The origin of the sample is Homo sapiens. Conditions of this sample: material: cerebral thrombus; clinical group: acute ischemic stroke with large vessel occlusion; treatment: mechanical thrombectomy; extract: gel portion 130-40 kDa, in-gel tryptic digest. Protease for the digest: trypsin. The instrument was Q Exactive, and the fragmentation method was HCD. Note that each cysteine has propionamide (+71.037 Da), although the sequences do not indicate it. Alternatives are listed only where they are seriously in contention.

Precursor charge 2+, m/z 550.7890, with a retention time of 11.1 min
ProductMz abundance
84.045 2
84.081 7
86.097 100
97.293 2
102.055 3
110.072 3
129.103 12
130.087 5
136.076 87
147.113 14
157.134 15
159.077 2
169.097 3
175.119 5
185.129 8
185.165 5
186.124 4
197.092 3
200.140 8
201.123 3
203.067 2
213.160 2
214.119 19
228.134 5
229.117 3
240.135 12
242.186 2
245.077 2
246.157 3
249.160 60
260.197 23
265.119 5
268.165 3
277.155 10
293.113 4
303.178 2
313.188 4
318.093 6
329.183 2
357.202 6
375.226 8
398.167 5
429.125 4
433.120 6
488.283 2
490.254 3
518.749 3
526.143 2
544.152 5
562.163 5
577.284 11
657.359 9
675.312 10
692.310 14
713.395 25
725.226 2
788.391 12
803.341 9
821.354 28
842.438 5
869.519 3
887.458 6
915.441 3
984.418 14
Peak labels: y1 (175.12), y2 (303.18), y5 (675.31), y6 (788.39), y7 (887.46), b2 (214.12), b3 (313.19), b2-NH3 (197.09), a2 (186.12), immonium E-H2O (84.05), immonium L/I (86.10), immonium E (102.06)
Likeliest peptide: VNVLNEEQR
Estimated probability: 0.65
Neutral mass: 1099.563 Da